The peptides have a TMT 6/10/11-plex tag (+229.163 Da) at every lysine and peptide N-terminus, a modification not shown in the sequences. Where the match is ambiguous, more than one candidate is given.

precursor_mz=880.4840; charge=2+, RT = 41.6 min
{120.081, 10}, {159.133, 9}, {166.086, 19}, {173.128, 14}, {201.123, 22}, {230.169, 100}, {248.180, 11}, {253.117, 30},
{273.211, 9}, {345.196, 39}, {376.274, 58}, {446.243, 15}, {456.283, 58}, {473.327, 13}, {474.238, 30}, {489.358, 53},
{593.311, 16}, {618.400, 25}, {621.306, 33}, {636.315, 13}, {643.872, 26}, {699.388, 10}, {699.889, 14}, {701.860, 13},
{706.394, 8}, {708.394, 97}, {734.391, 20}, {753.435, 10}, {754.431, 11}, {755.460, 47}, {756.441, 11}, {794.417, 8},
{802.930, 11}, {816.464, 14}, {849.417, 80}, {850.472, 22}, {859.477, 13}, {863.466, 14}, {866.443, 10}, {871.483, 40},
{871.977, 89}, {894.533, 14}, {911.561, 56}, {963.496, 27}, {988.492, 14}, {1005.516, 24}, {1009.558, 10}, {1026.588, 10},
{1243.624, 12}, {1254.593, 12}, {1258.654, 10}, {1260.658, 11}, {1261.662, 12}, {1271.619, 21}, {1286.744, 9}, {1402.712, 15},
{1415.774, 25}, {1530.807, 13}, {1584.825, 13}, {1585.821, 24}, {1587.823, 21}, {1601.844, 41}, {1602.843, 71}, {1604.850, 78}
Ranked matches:
* DEFIDRHELK [fairly confident]
Chemical formula: C73[13C]8H128N18[15N]2O23; Calculated mass: 1758.9670 Da; Error: -7.7 ppm; Species: Drosophila melanogaster; Neutral mass: 1758.953 Da; Residues the ladder does not order: none
Peak annotations: 120.081 (Imm-F) | 230.169 (cleaved tag) | 345.196 (b1) | 376.274 (y1) | 446.243 (a2) | 456.283 (y5++) | 474.238 (b2) | 489.358 (y2) | 593.311 (a3) | 618.400 (y3) | 621.306 (b3) | 636.315 (b8++) | 643.872 (y8++) | 699.388 (y9-H2O++) | 699.889 (y9-H2O++ M+1) | 706.394 (a4) | 708.394 (y9++) | 734.391 (b4) | 755.460 (y4) | 849.417 (b5) | 871.483 (precursor-H2O++) | 871.977 (precursor-NH3++) | 894.533 (y5-NH3) | 911.561 (y5) | 988.492 (b6-NH3) | 1005.516 (b6) | 1009.558 (y6-NH3) | 1026.588 (y6) | 1243.624 (a8) | 1254.593 (b8-NH3) | 1271.619 (b8) | 1286.744 (y8) | 1415.774 (y9)

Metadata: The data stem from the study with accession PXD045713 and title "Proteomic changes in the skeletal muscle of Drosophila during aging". The sample comes from Drosophila melanogaster. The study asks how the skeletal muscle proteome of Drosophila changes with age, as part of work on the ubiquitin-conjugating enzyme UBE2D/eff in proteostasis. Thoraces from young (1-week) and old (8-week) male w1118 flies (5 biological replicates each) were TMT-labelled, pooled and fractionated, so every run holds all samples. Experimental condition: run type: fraction series; strain: w1118; material: thorax (skeletal muscle), male; mixed conditions: age 1 week and 8 weeks; fraction: 5. Enzyme used for proteolysis: trypsin. MS/MS on Orbitrap Fusion, fragmentation by HCD.